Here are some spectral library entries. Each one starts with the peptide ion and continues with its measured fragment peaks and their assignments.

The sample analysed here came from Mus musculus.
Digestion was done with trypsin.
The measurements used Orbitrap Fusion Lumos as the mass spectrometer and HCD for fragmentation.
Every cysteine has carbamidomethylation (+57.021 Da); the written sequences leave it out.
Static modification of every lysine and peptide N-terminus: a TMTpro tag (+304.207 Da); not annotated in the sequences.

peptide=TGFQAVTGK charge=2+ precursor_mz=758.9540
120.081 5 Imm-F
151.084 2
151.195 3
167.056 5
173.150 3
175.156 3
178.260 13
210.025 6
213.087 4
230.077 2
230.171 48
232.177 9
239.095 3
248.194 4
299.062 8
305.215 24 whole tag
316.191 3
333.156 4 internal GFQ
351.709 4
356.070 2
359.028 5
362.237 7
378.268 8 a(1)
388.288 10
404.194 5 internal GFQA
406.263 39 b(1)
415.038 3
435.289 2 a(2)
445.274 3 b(2)-H2O
451.320 30 y(1)
452.261 2
453.268 2
463.284 24 b(2)
503.261 2
508.342 53 y(2)
522.358 8
547.268 2
562.352 9
565.362 3
582.358 23 a(3)
591.380 2 y(3)-H2O
609.390 91 y(3)
610.353 33 b(3)
619.367 2
627.380 5
631.373 5
637.388 5
708.461 39 y(4)
710.417 13 a(4)
722.384 10
727.937 2
736.939 6
738.412 68 b(4)
749.948 10 prec-H2O++
751.392 3
752.398 3
765.452 3
779.496 40 y(5)
781.454 10 a(5)
791.439 3 b(5)-H2O
793.423 9
809.449 83 b(5)
823.450 4
864.453 6
880.522 13 a(6)
889.537 3 y(6)-H2O
890.527 10 y(6)-NH3
907.556 17 y(6)
908.518 72 b(6)
920.503 8
954.520 3
955.524 5
965.536 6
981.575 2 a(7)
991.556 5 b(7)-H2O
1009.566 28 b(7)
1048.573 4 b(8)-H2O
1054.621 8 y(7)
1055.571 2
1058.570 2
1066.586 8 b(8)
1084.593 7
1093.525 4
1111.645 25 y(8)
1130.615 5
1204.653 4
1206.664 2
1212.695 16
1269.722 3
1285.730 3
1287.735 22
1315.743 3
1330.753 2
1338.755 3
1339.745 3
1341.766 9
1342.763 11
1356.764 37
1359.775 88
1360.778 100
Probability: 0.99